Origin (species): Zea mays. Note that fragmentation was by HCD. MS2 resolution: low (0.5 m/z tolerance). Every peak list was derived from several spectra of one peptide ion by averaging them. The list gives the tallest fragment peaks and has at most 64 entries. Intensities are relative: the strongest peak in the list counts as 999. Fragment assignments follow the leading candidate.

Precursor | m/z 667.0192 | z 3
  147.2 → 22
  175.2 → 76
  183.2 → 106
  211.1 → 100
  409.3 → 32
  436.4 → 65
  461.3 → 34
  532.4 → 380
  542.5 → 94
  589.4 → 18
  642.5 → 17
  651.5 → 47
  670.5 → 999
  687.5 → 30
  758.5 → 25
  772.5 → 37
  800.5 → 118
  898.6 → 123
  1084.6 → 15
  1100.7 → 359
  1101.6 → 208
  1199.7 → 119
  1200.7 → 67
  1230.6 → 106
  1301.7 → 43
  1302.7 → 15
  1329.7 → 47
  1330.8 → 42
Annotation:
670.5,y(6)
532.4,b(4)
1100.7,y(10)
898.6,y(8)
1199.7,y(11)
800.5,b(6)
1230.6,b(10)
542.5,b(9)-18(2+) or y(10)-17(2+)
175.2,y(1)
1200.7,y(11)+i
651.5,b(5)-18
1329.7,b(11)
1301.7,a(11)
772.5,a(6)
Best candidate: RFLDHMVSDEVPLVVSR [almost certain]
Mods: none
Calculated monoisotopic mass: 1998.0357 Da
Residues whose order the peaks leave open: R1-D4, H5-M6, S8-D9, P12-S16